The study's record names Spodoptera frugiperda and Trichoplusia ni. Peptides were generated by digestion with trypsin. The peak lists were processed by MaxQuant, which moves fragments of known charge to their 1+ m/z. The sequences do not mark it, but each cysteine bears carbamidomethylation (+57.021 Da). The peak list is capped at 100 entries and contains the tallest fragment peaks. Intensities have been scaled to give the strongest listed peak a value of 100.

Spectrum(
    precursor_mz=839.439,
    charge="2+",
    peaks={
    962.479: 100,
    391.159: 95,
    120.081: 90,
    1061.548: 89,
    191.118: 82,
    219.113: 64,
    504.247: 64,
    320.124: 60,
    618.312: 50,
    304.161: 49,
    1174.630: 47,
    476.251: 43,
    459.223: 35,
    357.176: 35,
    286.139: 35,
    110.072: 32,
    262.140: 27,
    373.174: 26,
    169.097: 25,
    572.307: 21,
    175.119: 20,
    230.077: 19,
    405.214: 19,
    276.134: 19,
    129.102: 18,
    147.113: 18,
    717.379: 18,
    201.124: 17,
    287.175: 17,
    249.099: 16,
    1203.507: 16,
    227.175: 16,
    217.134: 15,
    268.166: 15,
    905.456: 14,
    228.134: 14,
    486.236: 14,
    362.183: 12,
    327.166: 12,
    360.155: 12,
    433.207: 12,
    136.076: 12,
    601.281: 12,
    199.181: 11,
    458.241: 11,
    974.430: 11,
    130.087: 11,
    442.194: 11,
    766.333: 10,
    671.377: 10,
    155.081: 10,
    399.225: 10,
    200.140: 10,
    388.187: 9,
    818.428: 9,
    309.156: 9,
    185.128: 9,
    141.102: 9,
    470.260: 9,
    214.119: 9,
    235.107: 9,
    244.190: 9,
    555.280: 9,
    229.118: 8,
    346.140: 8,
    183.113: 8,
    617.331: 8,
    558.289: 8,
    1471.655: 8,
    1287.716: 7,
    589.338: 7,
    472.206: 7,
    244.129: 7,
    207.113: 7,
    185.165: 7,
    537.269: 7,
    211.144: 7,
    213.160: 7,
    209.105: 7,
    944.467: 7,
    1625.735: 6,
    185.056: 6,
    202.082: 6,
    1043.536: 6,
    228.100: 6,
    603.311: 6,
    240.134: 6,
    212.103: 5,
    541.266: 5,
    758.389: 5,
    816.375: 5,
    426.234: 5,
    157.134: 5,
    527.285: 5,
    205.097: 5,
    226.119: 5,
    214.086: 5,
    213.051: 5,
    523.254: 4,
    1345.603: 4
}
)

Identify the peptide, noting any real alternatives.
AFGDIIVGSTVNIEDK, probability 99%

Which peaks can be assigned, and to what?
y9 (962.479), b4 (391.159), immonium F (120.081), y10 (1061.548), a2 (191.118), b2 (219.113), b5 (504.247), int. FGD (320.124), y5 (618.312), a5 (476.251), int. NIE (357.176), int. GDI (286.139), y2 (262.140), y3-18 (373.174), b3 (276.134), y1-18 (129.102), y1 (147.113), y6 (717.379), int. TV (201.124), int. II (227.175), y8 (905.456), int. NI (228.134), b5-18 (486.236), int. FGDI (433.207), y5-17 (601.281), int. II-28 (199.181), y1-17 (130.087), int. GDII (399.225), int. NI-28 (200.140), y7 (818.428), int. VN (214.119), int. DI (229.118), int. TV-18 (183.113), b6 (617.331), a6 (589.338), int. NIED (472.206), y2-18 (244.129), int. IV-28 (185.165), int. IV (213.160), y9-18 (944.467), y10-18 (1043.536), int. FG (205.097)

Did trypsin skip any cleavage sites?
Missed sites: 0.